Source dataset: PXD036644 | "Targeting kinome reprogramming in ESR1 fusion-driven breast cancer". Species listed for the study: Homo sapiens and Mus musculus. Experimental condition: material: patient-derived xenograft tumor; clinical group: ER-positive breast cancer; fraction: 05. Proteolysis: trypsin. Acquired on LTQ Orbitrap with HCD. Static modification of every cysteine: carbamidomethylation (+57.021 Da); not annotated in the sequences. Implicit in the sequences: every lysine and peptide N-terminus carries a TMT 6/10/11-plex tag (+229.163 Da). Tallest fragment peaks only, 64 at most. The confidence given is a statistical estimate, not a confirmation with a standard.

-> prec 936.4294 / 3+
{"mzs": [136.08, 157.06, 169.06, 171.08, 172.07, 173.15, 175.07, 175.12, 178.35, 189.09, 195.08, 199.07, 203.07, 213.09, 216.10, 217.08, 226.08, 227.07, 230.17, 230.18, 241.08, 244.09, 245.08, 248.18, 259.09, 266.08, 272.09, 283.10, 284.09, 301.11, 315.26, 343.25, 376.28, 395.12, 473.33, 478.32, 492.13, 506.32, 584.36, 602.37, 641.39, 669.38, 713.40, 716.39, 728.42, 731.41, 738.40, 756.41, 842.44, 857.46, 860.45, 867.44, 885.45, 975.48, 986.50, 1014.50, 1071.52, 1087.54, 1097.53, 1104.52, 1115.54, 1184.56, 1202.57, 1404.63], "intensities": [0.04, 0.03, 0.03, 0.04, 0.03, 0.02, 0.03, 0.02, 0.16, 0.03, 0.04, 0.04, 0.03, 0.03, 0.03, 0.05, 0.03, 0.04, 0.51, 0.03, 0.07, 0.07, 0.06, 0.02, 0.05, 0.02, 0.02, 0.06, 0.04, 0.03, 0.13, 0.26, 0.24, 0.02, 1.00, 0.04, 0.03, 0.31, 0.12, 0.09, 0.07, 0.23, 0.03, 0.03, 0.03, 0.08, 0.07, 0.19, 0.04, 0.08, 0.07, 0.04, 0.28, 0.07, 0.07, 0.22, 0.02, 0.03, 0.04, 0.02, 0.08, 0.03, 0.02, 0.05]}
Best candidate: IYYSEETSSDQGNEDEEEPK (0.99)
Modified residues: only the fixed ones
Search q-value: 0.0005
Order taken from the database: S9-D10, Q11-N13
Annotated peaks:
136.08 imm(Y)
157.06 int SS-H2O
171.08 int TS-H2O
172.07 int GN
175.07 int SS
189.09 int TS
199.07 int SE-H2O
203.07 int SD
216.10 int DQ-CO
217.08 int SE
227.07 int ED-H2O
230.17 intact tag
241.08 int EE-H2O
244.09 int DQ
245.08 int ED
259.09 int EE
301.11 int DQG
315.26 a1
343.25 b1
376.28 y1
473.33 y2
478.32 a2
506.32 b2
584.36 y3-H2O
602.37 y3
641.39 a3
669.38 b3
713.40 y4-H2O
728.42 a4
731.41 y4
738.40 b4-H2O
756.41 b4
842.44 y5-H2O
857.46 a5
860.45 y5
867.44 b5-H2O
885.45 b5
975.48 y6
986.50 a6
1014.50 b6
1087.54 a7
1097.53 b7-H2O
1104.52 y7
1115.54 b7
1184.56 b8-H2O
1202.57 b8
1404.63 b10